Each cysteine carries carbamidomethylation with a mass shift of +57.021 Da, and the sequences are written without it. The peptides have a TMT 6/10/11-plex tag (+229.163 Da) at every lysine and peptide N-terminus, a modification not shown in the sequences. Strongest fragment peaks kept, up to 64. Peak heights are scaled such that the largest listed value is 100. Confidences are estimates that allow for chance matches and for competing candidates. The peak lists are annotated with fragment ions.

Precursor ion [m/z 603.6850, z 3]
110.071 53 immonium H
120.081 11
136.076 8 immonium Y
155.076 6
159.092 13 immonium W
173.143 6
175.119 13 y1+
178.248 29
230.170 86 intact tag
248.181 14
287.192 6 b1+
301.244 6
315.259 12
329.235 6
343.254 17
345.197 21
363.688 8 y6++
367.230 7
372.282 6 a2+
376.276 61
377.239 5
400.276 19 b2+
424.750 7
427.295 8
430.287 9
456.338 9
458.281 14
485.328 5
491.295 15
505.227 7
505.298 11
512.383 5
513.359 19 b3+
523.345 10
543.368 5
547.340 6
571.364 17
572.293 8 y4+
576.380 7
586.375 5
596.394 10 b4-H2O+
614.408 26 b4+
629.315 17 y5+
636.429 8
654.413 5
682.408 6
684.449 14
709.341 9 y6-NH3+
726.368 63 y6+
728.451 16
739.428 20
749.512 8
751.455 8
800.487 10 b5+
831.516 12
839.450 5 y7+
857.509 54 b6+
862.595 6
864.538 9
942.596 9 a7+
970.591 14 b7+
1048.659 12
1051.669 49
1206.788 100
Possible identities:
  GIITWGLLPGPYHR 0.99
Elemental formula: C84[13C]4H134N21[15N]O19
Error: +1.7 ppm
Explained intensity: 42%
Backbone bonds with an ion: 11 of 13
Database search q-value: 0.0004
Source protein: Protein misato homolog 1 (MSTO1, Q9BUK6)
Location: 257-270
Taxon: Homo sapiens
Residues whose order the peaks leave open: P11-H13

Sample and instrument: In terms of species, the sample is from Homo sapiens. Recorded for this sample: material: secretome (cell culture supernatant). Enzyme used for proteolysis: trypsin. Spectra were acquired on Q Exactive.